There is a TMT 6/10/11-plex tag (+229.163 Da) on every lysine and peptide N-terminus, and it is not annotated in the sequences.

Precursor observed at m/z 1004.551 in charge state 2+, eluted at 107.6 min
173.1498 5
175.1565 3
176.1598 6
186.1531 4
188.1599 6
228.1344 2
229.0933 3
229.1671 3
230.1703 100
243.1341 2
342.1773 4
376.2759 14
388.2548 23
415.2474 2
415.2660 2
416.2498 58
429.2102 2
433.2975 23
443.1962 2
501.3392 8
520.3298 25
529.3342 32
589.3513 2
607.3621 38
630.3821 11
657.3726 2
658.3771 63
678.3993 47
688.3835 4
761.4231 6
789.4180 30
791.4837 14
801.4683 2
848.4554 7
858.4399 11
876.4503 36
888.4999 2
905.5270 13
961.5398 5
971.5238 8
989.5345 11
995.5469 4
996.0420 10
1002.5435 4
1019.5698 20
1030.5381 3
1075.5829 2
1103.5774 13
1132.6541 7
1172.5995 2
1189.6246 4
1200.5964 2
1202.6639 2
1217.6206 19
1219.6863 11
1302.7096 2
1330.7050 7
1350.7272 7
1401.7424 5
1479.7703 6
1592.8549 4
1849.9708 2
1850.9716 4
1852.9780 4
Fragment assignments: y1 at 376.2759, y2 at 433.2975, y3 at 520.3298, y4 at 607.3621, y5 at 678.3993, y6 at 791.4837, y7 at 905.5270, y8 at 1019.5698, y9 at 1132.6541, y10 at 1219.6863, y11 at 1350.7272, y12 at 1479.7703, y13 at 1592.8549, b1 at 416.2498, b2 at 529.3342, b3 at 658.3771, b4 at 789.4180, b5 at 876.4503, b6 at 989.5345, b7 at 1103.5774, b8 at 1217.6206, b9 at 1330.7050, b10 at 1401.7424, y4-H2O at 589.3513, y7-NH3 at 888.4999, y8-NH3 at 1002.5435, y10-NH3 at 1202.6639, b5-H2O at 858.4399, b6-H2O at 971.5238, b8-NH3 at 1200.5964, a1 at 388.2548, a2 at 501.3392, a3 at 630.3821, a4 at 761.4231, a5 at 848.4554, a6 at 961.5398, a7 at 1075.5829, a8 at 1189.6246, a9 at 1302.7096, parent-H2O^2 at 995.5469, parent-NH3^2 at 996.0420, int. IN at 228.1344, int. NN at 229.0933, int. LE at 243.1341, int. INN at 342.1773, int. SINN at 429.2102, intact tag at 230.1703
Putative peptide: WLEMSINNIASSGK
Certainty: confident, 99%
Other candidates: none in contention
Mods: only the fixed ones | Formula: C83[13C]8H148N20[15N]2O26S | Theoretical neutral mass: 2007.0865 Da | Bond coverage: 13 of 13 | Protein: Glycogen phosphorylase (Glyp, Q9XTL9) | Observed mass: 2007.087 Da

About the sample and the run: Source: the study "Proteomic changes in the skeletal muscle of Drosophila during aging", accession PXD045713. The sample material stems from Drosophila melanogaster. Experimental condition: run type: fraction series; strain: w1118; material: thorax (skeletal muscle), male; mixed conditions: age 1 week and 8 weeks; fraction: 11. Peptides were generated by digestion with trypsin. Measured on Orbitrap Fusion (HCD).